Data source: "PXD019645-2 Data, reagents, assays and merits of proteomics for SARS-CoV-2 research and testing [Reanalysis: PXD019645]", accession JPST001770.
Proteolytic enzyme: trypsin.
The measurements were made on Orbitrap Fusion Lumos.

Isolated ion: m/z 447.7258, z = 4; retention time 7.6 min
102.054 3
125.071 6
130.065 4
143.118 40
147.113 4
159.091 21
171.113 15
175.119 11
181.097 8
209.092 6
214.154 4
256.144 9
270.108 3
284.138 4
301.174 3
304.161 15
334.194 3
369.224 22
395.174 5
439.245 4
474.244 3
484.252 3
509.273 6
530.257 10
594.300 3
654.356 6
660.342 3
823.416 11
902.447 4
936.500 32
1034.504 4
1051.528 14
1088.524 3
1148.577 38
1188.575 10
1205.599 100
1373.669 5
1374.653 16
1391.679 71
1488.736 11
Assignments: y1 (175.119), y2 (304.161), y4 (530.257), y6 (823.416), y7 (936.500), y8 (1051.528), y9 (1148.577), y10 (1205.599), y11 (1391.679), y12 (1488.736), b2 (171.113), y8-NH3 (1034.504), y10-NH3 (1188.575), y10-H2O^2 (594.300), y11-H2O (1373.669), y11-NH3 (1374.653), a2 (143.118), internal PW-CO (256.144), internal GPD (270.108), internal PW (284.138), Imm-E (102.054), Imm-W (159.091)
Call: AVEPWGPDLHRPEER, firm, 99%
Theoretical neutral mass: 1786.8751 Da | Error: -0.6 ppm | Cleavages seen: 11 of 14 | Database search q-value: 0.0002 | Precursor neutral mass: 1786.874 Da | Order taken from the database: A1-V2, H10-R11, P12-E13